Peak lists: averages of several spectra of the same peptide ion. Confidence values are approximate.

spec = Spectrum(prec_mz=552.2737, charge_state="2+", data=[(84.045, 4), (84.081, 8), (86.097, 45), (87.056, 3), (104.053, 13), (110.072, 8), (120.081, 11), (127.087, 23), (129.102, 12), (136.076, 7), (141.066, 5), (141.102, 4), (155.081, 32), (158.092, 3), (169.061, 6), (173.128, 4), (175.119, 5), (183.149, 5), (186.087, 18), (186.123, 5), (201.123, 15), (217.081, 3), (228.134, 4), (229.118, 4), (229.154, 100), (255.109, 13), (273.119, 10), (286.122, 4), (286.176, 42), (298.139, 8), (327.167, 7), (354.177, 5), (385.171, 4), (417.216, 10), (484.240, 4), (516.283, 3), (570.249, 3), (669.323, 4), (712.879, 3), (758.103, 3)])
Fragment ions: y2 (229.15); imm(L/I) (86.10); y3 (286.18); int. GP (155.08); int. GP-CO (127.09); b2 (186.09); int. TV (201.12); imm(M) (104.05); b3-H2O (255.11); b3 (273.12); y4 (417.22); b2-NH3 (169.06); b4-H2O (354.18); int. TV-CO (173.13); b7-H2O (669.32); int. MGP (286.12); imm(N) (87.06); b6-H2O (570.25); y5 (516.28); int. DT (217.08); a2 (158.09)
Assignment: ANSVDTVMGPL
Confidence: very high
Modifications: none | Monoisotopic mass: 1102.5329 Da | Share of listed intensity explained: 76% | Bond coverage: 6 of 10 | Protein match: Leu/Ile/Val-binding protein (livJ, P0AD96) | Position in protein: 329-339 | Organism: Escherichia coli

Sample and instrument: In terms of species, the sample is from Escherichia coli. Fragmentation method: HCD.